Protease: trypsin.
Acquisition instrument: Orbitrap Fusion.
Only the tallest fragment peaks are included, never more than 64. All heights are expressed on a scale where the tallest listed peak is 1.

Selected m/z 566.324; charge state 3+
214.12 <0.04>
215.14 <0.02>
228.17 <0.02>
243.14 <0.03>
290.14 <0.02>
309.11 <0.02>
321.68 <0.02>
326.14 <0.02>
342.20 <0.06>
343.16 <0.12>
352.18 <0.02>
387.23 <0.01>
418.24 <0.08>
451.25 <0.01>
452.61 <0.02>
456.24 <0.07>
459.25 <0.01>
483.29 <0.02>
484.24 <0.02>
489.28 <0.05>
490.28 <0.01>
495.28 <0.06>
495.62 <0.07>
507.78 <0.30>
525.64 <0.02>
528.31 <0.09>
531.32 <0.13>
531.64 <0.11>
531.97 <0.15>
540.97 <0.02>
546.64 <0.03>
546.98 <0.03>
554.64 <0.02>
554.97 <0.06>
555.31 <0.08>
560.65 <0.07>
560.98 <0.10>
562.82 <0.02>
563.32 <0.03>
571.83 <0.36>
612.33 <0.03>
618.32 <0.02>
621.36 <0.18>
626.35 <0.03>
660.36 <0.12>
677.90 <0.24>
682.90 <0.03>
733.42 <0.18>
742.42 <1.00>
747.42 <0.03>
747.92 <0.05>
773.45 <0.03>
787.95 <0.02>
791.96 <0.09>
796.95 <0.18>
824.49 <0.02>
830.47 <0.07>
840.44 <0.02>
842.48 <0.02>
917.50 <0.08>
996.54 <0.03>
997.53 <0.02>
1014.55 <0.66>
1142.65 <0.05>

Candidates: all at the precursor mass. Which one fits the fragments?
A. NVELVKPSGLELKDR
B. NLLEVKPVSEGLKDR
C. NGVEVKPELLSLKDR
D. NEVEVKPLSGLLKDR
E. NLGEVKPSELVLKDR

A, NVELVKPSGLELKDR.

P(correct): 0.99
Peak annotations: y13 2+ 742.42 | y9 1014.55 | y10 2+ 571.83 | y9 2+ 507.78 | y12 2+ 677.90 | y11 2+ 621.36 | y13-H2O 2+ 733.42 | y4 531.32 | y5 660.36 | b3 343.16 | prec-NH3 3+ iso1 560.98 | y14 3+ 528.31 | y14 2+ 791.96 | y8 917.50 | b5 555.31 | y3 418.24 | y7 830.47 | prec-NH3 3+ 560.65 | b4 456.24 | y13 3+ iso1 495.62 | y13 3+ 495.28 | int(VEL) 342.20 | y10 1142.65 | int(EL) 243.14 | y10-NH3 2+ 563.32 | y6 773.45 | y9-H2O 996.54 | y5-H2O 2+ 321.68 | y2 290.14 | y10-H2O 2+ 562.82 | b3-NH3 326.14 | int(PSGLE) 484.24 | y9-NH3 997.53 | y8 2+ 459.25 | y6 2+ 387.23